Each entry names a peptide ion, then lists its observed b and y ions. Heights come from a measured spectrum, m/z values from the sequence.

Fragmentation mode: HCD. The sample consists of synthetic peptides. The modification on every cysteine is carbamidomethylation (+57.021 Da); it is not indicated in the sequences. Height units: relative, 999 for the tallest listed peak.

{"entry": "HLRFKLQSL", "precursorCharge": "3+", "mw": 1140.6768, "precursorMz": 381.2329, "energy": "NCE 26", "ions": [[110.071, 410, "Imm-H"], [132.102, 839, "y1"], [219.134, 490, "y2"], [251.150, 130, "b2"], [341.711, 140, "b5++"], [398.253, 130, "b6++"], [446.274, 60, "y7++"], [462.282, 490, "b7++"], [502.816, 180, "y8++"], [505.798, 999, "b8++"], [554.320, 90, "b4"], [682.415, 100, "b5"], [795.499, 90, "b6"]]}

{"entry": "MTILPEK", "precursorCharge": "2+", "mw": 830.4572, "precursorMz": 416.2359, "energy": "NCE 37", "ions": [[147.113, 220, "y1"], [233.095, 70, "b2"], [276.155, 170, "y2"], [373.208, 999, "y3"], [486.292, 200, "y4"], [599.376, 30, "y5"], [700.424, 40, "y6"]]}

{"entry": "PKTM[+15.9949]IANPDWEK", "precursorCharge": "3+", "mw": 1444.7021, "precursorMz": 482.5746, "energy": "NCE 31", "ions": [[147.113, 120, "y1"], [226.155, 90, "b2"], [237.623, 20, "b4++"], [276.155, 70, "y2"], [294.165, 70, "b5++"], [327.203, 20, "b3"], [329.683, 30, "b6++"], [337.661, 539, "y5++"], [386.705, 50, "b7++"], [394.682, 20, "y6++"], [462.235, 310, "y3"], [474.238, 140, "b4"], [577.262, 210, "y4"], [587.322, 110, "b5"], [658.359, 110, "b6"], [674.314, 999, "y5"], [674.832, 20, "y11++"], [772.402, 90, "b7"], [788.357, 350, "y6"], [859.394, 80, "y7"], [984.482, 10, "b9"]]}

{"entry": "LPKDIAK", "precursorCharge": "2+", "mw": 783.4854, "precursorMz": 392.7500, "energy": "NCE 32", "ions": [[147.113, 200, "y1"], [211.144, 40, "b2"], [218.150, 110, "y2"], [287.682, 30, "y5++"], [331.234, 120, "y3"], [336.208, 999, "y6++"], [339.239, 10, "b3"], [446.261, 290, "y4"], [454.266, 180, "b4"], [567.350, 30, "b5"], [574.356, 420, "y5"], [638.387, 40, "b6"], [671.409, 799, "y6"]]}

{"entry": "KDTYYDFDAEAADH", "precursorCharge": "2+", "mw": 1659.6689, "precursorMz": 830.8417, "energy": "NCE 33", "ions": [[156.077, 999, "y1"], [244.129, 290, "b2"], [271.104, 519, "y2"], [342.141, 260, "y3"], [345.177, 110, "b3"], [413.178, 330, "y4"], [508.240, 60, "b4"], [542.221, 100, "y5"], [613.258, 200, "y6"], [671.304, 70, "b5"], [728.285, 90, "y7"], [786.330, 90, "b6"], [875.353, 130, "y8"], [933.399, 30, "b7"], [990.380, 140, "y9"], [1048.426, 70, "b8"], [1119.463, 40, "b9"], [1153.443, 130, "y10"], [1248.505, 30, "b10"], [1316.507, 40, "y11"], [1319.543, 20, "b11"], [1417.554, 20, "y12"], [1505.607, 10, "b13"], [1532.581, 20, "y13"]]}

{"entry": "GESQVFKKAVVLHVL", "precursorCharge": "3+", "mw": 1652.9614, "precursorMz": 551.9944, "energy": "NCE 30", "ions": [[132.102, 80, "y1"], [187.071, 649, "b2"], [231.170, 310, "y2"], [274.103, 100, "b3"], [368.229, 280, "y3"], [402.162, 80, "b4"], [439.795, 90, "y8++"], [452.748, 20, "b8++"], [481.313, 160, "y4"], [488.267, 150, "b9++"], [501.230, 110, "b5"], [503.842, 70, "y9++"], [537.801, 90, "b10++"], [577.376, 240, "y10++"], [580.382, 250, "y5"], [587.335, 60, "b11++"], [626.911, 250, "y11++"], [643.877, 330, "b12++"], [648.299, 30, "b6"], [679.450, 170, "y6"], [690.940, 120, "y12++"], [712.406, 999, "b13++"], [734.456, 859, "y13++"], [750.487, 140, "y7"], [761.941, 50, "b14++"], [878.582, 80, "y8"], [904.489, 30, "b8"], [1153.746, 30, "y10"]]}

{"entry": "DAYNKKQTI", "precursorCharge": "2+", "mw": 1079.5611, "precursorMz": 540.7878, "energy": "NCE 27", "ions": [[132.102, 77, "y1"], [187.071, 307, "b2"], [233.150, 615, "y2"], [350.135, 154, "b3"], [366.224, 154, "y6++"], [424.717, 154, "b7++"], [447.756, 999, "y7++"], [464.178, 77, "b4"], [475.241, 384, "b8++"], [483.274, 845, "y8++"], [489.303, 230, "y4"], [617.398, 230, "y5"], [720.367, 230, "b6"], [731.441, 538, "y6"], [848.426, 461, "b7"], [894.504, 307, "y7"]]}

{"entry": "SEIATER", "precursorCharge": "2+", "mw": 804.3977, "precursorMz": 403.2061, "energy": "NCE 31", "ions": [[175.119, 290, "y1"], [217.082, 619, "b2"], [304.162, 50, "y2"], [330.166, 50, "b3"], [405.209, 280, "y3"], [476.246, 979, "y4"], [589.330, 999, "y5"], [718.373, 40, "y6"]]}

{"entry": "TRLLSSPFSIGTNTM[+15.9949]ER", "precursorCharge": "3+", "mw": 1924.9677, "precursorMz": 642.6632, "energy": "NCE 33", "ions": [[175.119, 90, "y1"], [258.156, 30, "b2"], [304.162, 70, "y2"], [371.240, 20, "b3"], [378.224, 140, "b7++"], [451.197, 70, "y3"], [451.758, 10, "b8++"], [484.324, 120, "b4"], [495.274, 80, "b9++"], [552.245, 130, "y4"], [571.356, 110, "b5"], [658.388, 999, "b6"], [666.288, 190, "y5"], [767.335, 250, "y6"], [824.357, 849, "y7"], [902.509, 320, "b8"], [937.441, 120, "y8"], [989.541, 500, "b9"], [1024.473, 140, "y9"], [1102.625, 40, "b10"], [1159.647, 50, "b11"]]}

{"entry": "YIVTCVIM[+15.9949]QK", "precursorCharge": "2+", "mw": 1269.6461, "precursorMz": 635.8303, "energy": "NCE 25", "ions": [[147.113, 80, "y1"], [275.171, 60, "y2"], [277.155, 869, "b2"], [376.223, 210, "b3"], [397.699, 80, "y6++"], [422.207, 190, "y3"], [448.222, 90, "y7++"], [477.271, 90, "b4"], [497.757, 220, "y8++"], [535.291, 160, "y4"], [554.299, 30, "y9++"], [634.359, 120, "y5"], [637.301, 40, "b5"], [736.370, 60, "b6"], [794.390, 300, "y6"], [849.454, 30, "b7"], [895.438, 719, "y7"], [994.506, 999, "y8"], [996.489, 20, "b8"], [1107.590, 40, "y9"], [1124.548, 20, "b9"]]}

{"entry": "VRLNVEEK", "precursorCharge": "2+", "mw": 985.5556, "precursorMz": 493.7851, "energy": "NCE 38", "ions": [[147.113, 859, "y1"], [242.156, 50, "b4++"], [256.177, 150, "b2"], [276.155, 220, "y2"], [369.261, 50, "b3"], [405.198, 50, "y3"], [483.304, 809, "b4"], [582.372, 679, "b5"], [711.415, 999, "b6"], [731.393, 60, "y6"], [840.457, 260, "b7"]]}

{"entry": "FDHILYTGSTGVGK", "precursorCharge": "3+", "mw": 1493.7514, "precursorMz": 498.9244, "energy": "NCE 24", "ions": [[147.113, 87, "y1"], [204.134, 130, "y2"], [353.690, 217, "y8++"], [360.224, 217, "y4"], [400.162, 87, "b3"], [435.222, 43, "y9++"], [445.724, 130, "b7++"], [461.272, 217, "y5"], [513.246, 217, "b4"], [548.304, 304, "y6"], [605.325, 999, "y7"], [626.330, 434, "b5"], [706.373, 434, "y8"], [789.393, 348, "b6"], [890.441, 43, "b7"]]}

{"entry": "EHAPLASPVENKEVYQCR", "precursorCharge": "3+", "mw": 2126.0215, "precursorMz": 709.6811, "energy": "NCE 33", "ions": [[175.119, 40, "y1"], [267.109, 999, "b2"], [335.150, 60, "y2"], [338.146, 789, "b3"], [463.208, 90, "y3"], [491.742, 40, "y7++"], [548.283, 20, "b5"], [548.764, 50, "y8++"], [613.285, 40, "y9++"], [619.320, 40, "b6"], [626.271, 260, "y4"], [701.852, 20, "b13++"], [706.352, 90, "b7"], [711.346, 320, "y11++"], [725.340, 300, "y5"], [754.862, 210, "y12++"], [790.380, 210, "y13++"], [846.922, 100, "y14++"], [854.383, 380, "y6"], [895.449, 819, "y15++"], [902.473, 30, "b9"], [930.967, 270, "y16++"], [982.477, 100, "y7"], [1031.516, 20, "b10"], [1096.520, 150, "y8"], [1225.563, 140, "y9"], [1324.631, 30, "y10"], [1421.684, 240, "y11"], [1508.716, 60, "y12"], [1579.753, 40, "y13"]]}

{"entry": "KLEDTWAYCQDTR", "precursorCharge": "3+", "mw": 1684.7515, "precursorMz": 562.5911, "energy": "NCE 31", "ions": [[175.119, 150, "y1"], [276.167, 280, "y2"], [340.145, 150, "y5++"], [371.229, 30, "b3"], [387.195, 100, "b6++"], [391.194, 190, "y3"], [421.677, 170, "y6++"], [422.714, 20, "b7++"], [486.256, 40, "b4"], [519.252, 579, "y4"], [587.304, 180, "b5"], [679.283, 999, "y5"], [773.383, 250, "b6"], [842.346, 659, "y6"], [844.420, 509, "b7"], [913.383, 200, "y7"], [1007.483, 100, "b8"]]}